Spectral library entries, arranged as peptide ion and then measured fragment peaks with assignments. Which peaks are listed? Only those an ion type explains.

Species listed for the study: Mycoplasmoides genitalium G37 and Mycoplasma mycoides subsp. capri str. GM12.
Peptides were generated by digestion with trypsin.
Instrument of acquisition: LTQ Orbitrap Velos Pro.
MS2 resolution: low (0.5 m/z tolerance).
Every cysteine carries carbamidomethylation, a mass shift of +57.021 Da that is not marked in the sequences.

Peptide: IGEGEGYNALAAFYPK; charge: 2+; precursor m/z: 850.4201
* 407.2 | 37.7 y3
* 625.3 | 52.3 y5
* 696.4 | 63.1 y6
* 809.5 | 50.8 y7
* 880.5 | 27.1 y8
* 987.5 | 48.9 b10-NH3
* 994.6 | 62.5 y9
* 1157.6 | 40.0 y10
* 1214.7 | 100.0 y11
* 1275.7 | 27.1 b13-H2O
* 1293.8 | 37.6 b13
* 1400.8 | 29.3 y13
* 1456.8 | 55.1 b14
Match confidence: firm, 99%

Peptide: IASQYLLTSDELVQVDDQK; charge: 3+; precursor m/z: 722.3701
* 390.3 | 21.9 y3
* 505.3 | 62.7 y4
* 604.4 | 37.9 y5
* 668.2 | 43.6 b12++
* 676.4 | 38.9 b6
* 708.5 | 40.5 b13-H2O++
* 732.5 | 53.4 y6
* 745.8 | 20.5 y13++
* 781.8 | 17.9 b14++
* 789.6 | 64.8 b7
* 790.8 | 27.4 b7 13C
* 831.4 | 100.0 y7 or b15++
* 890.7 | 21.2 b8
* 944.8 | 18.5 y8
Match confidence: firm, 99%